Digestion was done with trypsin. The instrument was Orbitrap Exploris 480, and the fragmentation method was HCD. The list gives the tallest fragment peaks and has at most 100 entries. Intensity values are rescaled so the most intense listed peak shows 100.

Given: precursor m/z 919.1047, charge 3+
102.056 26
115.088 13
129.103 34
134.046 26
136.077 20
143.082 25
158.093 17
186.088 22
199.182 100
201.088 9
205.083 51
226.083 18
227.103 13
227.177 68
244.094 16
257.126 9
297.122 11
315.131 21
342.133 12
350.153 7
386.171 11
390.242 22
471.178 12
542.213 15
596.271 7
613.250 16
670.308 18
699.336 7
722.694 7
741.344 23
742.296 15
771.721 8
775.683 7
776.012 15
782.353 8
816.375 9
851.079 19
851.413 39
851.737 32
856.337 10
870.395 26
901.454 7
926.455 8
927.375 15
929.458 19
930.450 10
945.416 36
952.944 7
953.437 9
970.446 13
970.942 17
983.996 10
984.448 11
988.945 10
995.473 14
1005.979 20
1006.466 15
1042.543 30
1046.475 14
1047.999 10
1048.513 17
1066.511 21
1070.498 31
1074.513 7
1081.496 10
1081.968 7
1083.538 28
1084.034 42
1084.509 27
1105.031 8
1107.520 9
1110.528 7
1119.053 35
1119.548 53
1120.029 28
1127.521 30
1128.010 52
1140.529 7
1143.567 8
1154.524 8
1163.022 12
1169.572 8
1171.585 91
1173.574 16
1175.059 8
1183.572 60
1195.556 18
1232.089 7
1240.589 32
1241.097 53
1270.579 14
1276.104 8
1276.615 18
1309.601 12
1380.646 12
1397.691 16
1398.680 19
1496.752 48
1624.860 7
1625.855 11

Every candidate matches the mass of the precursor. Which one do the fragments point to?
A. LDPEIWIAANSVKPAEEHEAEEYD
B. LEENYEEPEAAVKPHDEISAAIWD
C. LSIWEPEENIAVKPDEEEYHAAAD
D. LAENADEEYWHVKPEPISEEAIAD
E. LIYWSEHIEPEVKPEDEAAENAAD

(E)
The counts of b and y ions that match are 1 for A, 1 for B, 5 for C, 4 for D and 17 for E.

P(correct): 99%
Fragment matches: 102.056 is imm E; 134.046 is y1; 136.077 is imm Y; 199.182 is a2; 205.083 is y2; 227.177 is b2; 257.126 is NAA internal; 297.122 is AEN-H2O internal; 315.131 is AEN internal; 342.133 is PED internal; 386.171 is AAEN internal; 390.242 is b3; 471.178 is PEDE internal; 542.213 is PEDEA internal; 613.250 is PEDEAA internal; 699.336 is b11²⁺; 929.458 is b7; 1042.543 is b8; 1047.999 is b17²⁺; 1074.513 is b18-H2O²⁺; 1081.496 is y20-H2O²⁺; 1081.968 is y20-NH3²⁺; 1083.538 is b18²⁺; 1084.034 is b18²⁺ isotope; 1110.528 is b19-NH3²⁺; 1119.053 is b19²⁺; 1119.548 is b19²⁺ isotope; 1171.585 is b9; 1175.059 is b20-NH3²⁺; 1183.572 is b20²⁺; 1232.089 is b21-NH3²⁺; 1240.589 is b21²⁺; 1241.097 is b21²⁺ isotope; 1276.104 is b22²⁺; 1276.615 is b22²⁺ isotope; 1397.691 is b11; 1496.752 is b12; 1624.860 is b13; 1625.855 is b13 isotope